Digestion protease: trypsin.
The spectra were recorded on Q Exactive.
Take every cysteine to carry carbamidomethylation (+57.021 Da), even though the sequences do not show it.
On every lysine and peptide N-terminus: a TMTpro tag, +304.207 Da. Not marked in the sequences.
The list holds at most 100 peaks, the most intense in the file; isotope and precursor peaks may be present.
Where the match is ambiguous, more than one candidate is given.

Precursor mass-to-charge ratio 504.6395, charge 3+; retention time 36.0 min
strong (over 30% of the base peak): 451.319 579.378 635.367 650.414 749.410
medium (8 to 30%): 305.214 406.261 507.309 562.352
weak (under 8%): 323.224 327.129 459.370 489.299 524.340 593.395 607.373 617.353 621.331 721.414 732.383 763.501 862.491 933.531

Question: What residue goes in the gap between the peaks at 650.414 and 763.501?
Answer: The residue matching the gap of 113.087 is leucine or isoleucine (L/I), residue mass 113.084.

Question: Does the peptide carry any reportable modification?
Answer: Nope.

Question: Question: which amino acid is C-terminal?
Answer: Lysine, symbol K.

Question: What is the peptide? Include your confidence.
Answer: TTQNLAQK 0.99

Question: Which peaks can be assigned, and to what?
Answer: 305.214 (intact tag), 406.261 (b1), 451.319 (y1), 489.299 (b2-H2O), 507.309 (b2), 562.352 (y2-NH3), 579.378 (y2), 607.373 (a3), 617.353 (b3-H2O), 635.367 (b3), 650.414 (y3), 721.414 (a4), 732.383 (b4-NH3), 749.410 (b4), 763.501 (y4), 862.491 (b5), 933.531 (b6)